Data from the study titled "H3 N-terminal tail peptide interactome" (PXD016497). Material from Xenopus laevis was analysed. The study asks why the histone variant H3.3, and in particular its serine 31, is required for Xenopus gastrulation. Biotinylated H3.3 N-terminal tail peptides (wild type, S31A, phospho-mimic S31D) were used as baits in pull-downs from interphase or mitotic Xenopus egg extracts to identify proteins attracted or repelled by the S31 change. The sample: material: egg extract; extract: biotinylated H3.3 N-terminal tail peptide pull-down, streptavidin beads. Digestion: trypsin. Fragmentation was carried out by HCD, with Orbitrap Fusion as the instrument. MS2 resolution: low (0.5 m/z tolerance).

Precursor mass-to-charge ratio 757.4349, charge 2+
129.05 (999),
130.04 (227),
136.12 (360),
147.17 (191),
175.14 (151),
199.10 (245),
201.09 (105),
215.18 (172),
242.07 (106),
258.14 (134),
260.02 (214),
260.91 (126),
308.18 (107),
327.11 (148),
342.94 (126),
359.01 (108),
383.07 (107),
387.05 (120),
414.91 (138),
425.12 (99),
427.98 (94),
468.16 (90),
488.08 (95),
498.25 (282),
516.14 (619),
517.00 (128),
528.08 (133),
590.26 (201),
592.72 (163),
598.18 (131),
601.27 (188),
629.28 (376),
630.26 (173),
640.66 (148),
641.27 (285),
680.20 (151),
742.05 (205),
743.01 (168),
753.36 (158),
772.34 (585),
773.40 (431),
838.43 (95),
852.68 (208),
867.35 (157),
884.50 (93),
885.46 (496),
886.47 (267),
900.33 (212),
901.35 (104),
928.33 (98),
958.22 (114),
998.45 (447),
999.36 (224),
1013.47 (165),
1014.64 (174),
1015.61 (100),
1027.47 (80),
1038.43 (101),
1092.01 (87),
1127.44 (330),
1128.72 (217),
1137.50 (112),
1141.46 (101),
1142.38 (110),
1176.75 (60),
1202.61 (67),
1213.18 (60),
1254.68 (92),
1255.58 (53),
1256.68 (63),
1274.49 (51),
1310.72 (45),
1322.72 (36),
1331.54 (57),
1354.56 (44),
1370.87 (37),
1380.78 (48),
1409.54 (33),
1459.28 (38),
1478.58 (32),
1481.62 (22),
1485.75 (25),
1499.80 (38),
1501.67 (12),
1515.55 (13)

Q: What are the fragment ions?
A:
mz,ion
129.05,y1-H2O
147.17,y1
242.07,b2-NH3 or y2-H2O
260.02,y2
359.01,a3
387.05,b3
488.08,a4
498.25,b4-H2O
516.14,b4
517.00,b4 M+1
601.27,a5
629.28,b5
630.26,b5 M+1
772.34,y7
867.35,y8-H2O
885.46,y8
886.47,y8 M+1
928.33,b8
998.45,y9
999.36,y9 M+1
1027.47,b9
1127.44,y10
1141.46,b10
1254.68,b11

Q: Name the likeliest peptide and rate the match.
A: [-17.0265]-QFKEILGEVNLLK
Match confidence: high

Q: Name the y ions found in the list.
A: y1, y2, y7, y8, y9 and y10.

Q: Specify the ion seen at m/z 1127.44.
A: m/z 1127.44 corresponds to y10, i.e. the last 10 residues (EILGEVNLLK), charge 1+.